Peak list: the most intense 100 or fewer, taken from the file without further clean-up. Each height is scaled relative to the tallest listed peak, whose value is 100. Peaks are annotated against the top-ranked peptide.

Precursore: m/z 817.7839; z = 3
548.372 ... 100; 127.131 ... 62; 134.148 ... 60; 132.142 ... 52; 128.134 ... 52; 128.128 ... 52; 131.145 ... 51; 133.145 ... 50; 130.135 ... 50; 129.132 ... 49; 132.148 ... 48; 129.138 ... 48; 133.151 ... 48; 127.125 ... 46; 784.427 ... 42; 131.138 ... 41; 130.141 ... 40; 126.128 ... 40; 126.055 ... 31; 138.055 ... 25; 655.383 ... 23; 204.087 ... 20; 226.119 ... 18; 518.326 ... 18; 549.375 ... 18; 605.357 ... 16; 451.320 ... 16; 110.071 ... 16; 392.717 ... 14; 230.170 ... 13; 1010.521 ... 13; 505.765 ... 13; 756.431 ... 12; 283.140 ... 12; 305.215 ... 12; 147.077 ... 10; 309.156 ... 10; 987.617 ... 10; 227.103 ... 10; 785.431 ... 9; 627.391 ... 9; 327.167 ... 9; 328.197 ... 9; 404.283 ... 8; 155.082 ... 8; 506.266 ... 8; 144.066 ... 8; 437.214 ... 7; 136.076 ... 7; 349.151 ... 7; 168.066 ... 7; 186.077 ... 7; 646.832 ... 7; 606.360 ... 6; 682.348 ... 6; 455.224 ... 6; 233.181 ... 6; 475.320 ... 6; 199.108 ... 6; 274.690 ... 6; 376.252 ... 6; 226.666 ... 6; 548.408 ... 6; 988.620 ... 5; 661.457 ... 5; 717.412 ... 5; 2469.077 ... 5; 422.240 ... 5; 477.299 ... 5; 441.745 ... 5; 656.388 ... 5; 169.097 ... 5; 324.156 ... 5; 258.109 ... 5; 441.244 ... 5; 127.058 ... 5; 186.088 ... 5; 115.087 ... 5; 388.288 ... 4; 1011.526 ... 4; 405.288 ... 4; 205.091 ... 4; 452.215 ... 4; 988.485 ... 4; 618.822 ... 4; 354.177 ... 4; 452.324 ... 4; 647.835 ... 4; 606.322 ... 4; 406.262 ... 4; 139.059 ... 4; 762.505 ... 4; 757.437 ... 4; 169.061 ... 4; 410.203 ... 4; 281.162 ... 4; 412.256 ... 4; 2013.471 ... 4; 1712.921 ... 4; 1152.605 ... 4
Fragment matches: H immonium (110.071); reporter (126.128); reporter (127.125); reporter (127.131); reporter (128.128); reporter (128.134); reporter (129.132); reporter (129.138); reporter (130.135); reporter (130.141); reporter (131.138); reporter (131.145); reporter (132.142); reporter (132.148); reporter (133.145); reporter (133.151); reporter (134.148); int(PG) (155.082); int(PA) (169.097); int(AGG) (186.088); int(TP) (199.108); int(PAG) (226.119); int(EP) (227.103); y2^2 (274.690); int(PAGG) (283.140); intact tag (305.215); int(PEP) (324.156); int(GATP) (327.167); b3^2 (328.197); int(PAGGA) (354.177); b4^2 (392.717); b1 (404.283); b1 isotope (405.288); b5^2 (441.244); b5^2 isotope (441.745); y1 (451.320); int(PEPAG) (452.215); y1 isotope (452.324); int(PAGGAT) (455.224); b6^2 (505.765); b6^2 isotope (506.266); b2 (518.326); y2 (548.372); y2 isotope (549.375); a3 (627.391); b10^2 (646.832); b3 (655.383); b3 isotope (656.388); y3 (661.457); b11^2 (682.348); a4 (756.431); a4 isotope (757.437); y4 (762.505); b4 (784.427); b4 isotope (785.431); y7 (987.617); y7 isotope (988.620); b6 (1010.521); b6 isotope (1011.526)
Top hit: (tmtpro)-VNHEPEPAGGATPGATLPK(tmtpro)
Conf.: 0.99
Mods: a TMTpro tag on the N-terminus and a TMTpro tag on K19
Formula: C96[13C]14H177N25[15N]4O33
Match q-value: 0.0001
Residues the ladder does not order: P7-G10, P13-A15

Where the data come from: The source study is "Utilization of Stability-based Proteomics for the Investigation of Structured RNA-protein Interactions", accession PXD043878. Species sampled: Homo sapiens. Recorded for this sample: strain: LNCaP; material: nuclear lysate. The enzyme used for digestion was trypsin. Fragmentation by HCD; spectra measured on Orbitrap Exploris 480.